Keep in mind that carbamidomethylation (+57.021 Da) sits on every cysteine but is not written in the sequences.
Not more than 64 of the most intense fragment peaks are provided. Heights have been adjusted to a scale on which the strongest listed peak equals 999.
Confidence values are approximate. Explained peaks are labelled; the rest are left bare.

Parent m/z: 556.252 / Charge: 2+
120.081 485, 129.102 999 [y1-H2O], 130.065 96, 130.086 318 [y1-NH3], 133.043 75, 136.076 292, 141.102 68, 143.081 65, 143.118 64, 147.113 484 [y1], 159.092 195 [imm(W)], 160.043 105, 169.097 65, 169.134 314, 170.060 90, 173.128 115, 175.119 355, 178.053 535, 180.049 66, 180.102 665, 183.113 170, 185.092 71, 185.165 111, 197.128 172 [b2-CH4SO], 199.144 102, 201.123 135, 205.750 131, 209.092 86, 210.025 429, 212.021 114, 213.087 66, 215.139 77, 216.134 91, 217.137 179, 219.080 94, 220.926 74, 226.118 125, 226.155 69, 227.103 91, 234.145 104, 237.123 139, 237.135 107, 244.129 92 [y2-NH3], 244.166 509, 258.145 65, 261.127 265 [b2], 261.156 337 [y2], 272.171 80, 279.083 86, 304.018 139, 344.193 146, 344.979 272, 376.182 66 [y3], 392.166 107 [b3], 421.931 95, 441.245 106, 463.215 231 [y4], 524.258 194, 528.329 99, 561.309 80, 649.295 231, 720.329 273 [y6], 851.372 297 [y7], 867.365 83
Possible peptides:
1. LM[+15.9949]MAWSDNK (prob. 95%)
Modified residues: oxidation on M2; Theoretical neutral mass: 1110.4838 Da; Intensity explained: 32%; Bond coverage: 6 of 8; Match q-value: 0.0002; From protein: NACHT, LRR and PYD domains-containing protein 4 (NLRP4, Q96MN2); Organism: Homo sapiens

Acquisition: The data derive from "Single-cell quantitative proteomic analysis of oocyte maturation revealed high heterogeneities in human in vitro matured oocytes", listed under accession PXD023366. The sample originates from Homo sapiens. Experimental condition: material: oocyte (single cell); time: metaphase II; treatment: in vivo maturation. Enzyme used for proteolysis: trypsin. The instrument was Q Exactive HF, and the fragmentation method was HCD.